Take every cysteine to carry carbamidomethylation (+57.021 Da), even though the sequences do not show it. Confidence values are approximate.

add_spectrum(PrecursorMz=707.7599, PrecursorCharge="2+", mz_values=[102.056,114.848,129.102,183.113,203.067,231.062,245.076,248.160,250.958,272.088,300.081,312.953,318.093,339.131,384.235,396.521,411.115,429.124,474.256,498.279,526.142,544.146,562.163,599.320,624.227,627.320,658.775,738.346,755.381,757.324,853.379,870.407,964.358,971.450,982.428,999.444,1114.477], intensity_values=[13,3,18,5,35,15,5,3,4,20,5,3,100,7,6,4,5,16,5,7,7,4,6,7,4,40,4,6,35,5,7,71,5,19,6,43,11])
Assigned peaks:
mz,ion
384.24,b3 +LNR
498.28,b4 +N
627.32,b5 +E
755.38,b6 +Q
870.41,b7 +D
999.44,b8 +E
1114.48,b9 +D
203.07,y2-H3PO4
318.09,y3-H3PO4
562.16,y5-H3PO4
853.38,b7-NH3
982.43,b8-NH3
599.32,a5
971.45,a8
658.78,p-H3PO4²⁺
245.08,internal-DE
102.06,imm E
Ranking:
1) LNRNEQDEDS(ph)D, probability 99%
Modifications: phosphorylation on S10; Calculated mass: 1413.5045 Da; Bonds covered: 7 of 10; Organism: Xenopus tropicalis

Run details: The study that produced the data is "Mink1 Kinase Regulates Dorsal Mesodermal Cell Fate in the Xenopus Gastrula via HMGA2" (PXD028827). Biological source: Xenopus tropicalis. Conditions of this sample: material: whole embryo lysate, soluble fraction; genotype: wild type; treatment: uninjected control; time: stage 10. Note that the instrument was LTQ Orbitrap Elite.